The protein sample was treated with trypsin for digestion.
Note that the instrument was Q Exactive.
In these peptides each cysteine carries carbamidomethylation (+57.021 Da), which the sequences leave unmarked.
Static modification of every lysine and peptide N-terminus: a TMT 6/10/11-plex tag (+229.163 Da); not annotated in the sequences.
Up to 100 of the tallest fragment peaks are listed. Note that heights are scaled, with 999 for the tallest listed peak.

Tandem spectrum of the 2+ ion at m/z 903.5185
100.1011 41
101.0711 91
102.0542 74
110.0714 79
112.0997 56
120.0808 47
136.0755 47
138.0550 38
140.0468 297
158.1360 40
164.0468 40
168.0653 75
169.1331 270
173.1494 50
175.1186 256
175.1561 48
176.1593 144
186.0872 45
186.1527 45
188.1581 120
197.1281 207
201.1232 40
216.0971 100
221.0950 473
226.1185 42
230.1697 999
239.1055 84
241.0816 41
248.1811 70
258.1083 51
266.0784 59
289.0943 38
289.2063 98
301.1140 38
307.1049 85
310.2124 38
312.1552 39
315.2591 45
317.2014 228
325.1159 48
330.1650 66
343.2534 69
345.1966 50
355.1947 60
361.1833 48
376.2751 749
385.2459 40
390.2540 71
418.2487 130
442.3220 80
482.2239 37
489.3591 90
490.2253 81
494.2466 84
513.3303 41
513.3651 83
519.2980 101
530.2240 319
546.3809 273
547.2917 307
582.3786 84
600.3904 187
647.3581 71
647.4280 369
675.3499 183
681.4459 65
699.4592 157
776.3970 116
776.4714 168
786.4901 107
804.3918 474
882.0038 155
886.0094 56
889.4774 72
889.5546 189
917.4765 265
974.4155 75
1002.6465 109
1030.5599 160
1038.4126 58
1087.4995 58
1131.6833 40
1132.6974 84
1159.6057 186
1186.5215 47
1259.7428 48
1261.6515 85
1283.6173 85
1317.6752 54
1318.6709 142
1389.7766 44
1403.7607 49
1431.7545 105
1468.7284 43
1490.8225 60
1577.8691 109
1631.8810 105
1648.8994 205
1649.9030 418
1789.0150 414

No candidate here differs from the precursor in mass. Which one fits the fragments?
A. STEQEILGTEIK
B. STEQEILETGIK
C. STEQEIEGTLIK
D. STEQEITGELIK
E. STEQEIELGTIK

The answer is B, STEQEILETGIK.

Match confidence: 99%
Fragment matches: 101.07 [imm. Q] | 102.05 [imm. E] | 230.17 [cleaved tag] | 289.21 [a1+] | 317.20 [b1+] | 376.28 [y1+] | 390.25 [a2+] | 418.25 [b2+] | 489.36 [y2+] | 519.30 [a3+] | 546.38 [y3+] | 547.29 [b3+] | 647.36 [a4+] | 647.43 [y4+] | 675.35 [b4+] | 776.40 [a5+] | 776.47 [y5+] | 804.39 [b5+] | 889.48 [a6+] | 889.55 [y6+] | 917.48 [b6+] | 1002.65 [y7+] | 1030.56 [b7+] | 1131.68 [y8+] | 1159.61 [b8+] | 1259.74 [y9+] | 1317.68 [b10+]